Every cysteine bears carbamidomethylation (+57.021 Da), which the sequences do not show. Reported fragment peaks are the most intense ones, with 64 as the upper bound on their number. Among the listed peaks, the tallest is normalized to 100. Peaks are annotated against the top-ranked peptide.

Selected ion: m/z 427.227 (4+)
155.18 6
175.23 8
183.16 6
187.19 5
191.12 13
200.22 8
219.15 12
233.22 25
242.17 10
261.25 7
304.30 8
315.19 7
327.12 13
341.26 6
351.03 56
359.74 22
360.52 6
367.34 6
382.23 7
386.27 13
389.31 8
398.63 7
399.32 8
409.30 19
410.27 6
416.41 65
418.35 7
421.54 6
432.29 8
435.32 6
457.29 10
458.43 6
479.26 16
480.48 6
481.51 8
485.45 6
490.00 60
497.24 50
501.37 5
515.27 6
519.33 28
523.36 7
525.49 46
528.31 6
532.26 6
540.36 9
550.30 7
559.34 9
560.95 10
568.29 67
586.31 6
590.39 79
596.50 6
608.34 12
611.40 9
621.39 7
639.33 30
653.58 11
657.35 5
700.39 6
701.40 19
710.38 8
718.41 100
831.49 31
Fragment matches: 175.23 -> y1, 304.30 -> y2, 432.29 -> y3, 519.33 -> y4, 590.39 -> y5, 718.41 -> y6, 359.74 -> y6^2, 831.49 -> y7, 416.41 -> y7^2, 490.00 -> y8^2, 327.12 -> y8^3, 525.49 -> y9^2, 560.95 -> y10^2, 596.50 -> y11^2, 479.26 -> y13^3, 515.27 -> b5, 586.31 -> b6, 657.35 -> b7, 501.37 -> y4-H2O, 701.40 -> y6-NH3, 183.16 -> b2-H2O, 382.23 -> b4-H2O, 497.24 -> b5-H2O, 568.29 -> b6-H2O, 639.33 -> b7-H2O, 710.38 -> b8-H2O
Putative peptide: EAAKDAAAFIQASKER
How sure: 99%
Formula: C73H120N22O25
Monoisotopic mass: 1704.8795 Da
Intensity explained: 66%
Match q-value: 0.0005
From protein: ATP synthase subunit d, mitochondrial (ATP5PD, A0A6J0UPL3)
Location: 96-111
Order not fixed by the main ion series: E1-A3, K4-D5

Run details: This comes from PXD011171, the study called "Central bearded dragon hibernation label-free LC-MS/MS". The specimen is from Pogona vitticeps. Peptides were generated by digestion with trypsin. The instrument in this experiment was Orbitrap Fusion Lumos. Fragment tolerance: 0.5 m/z.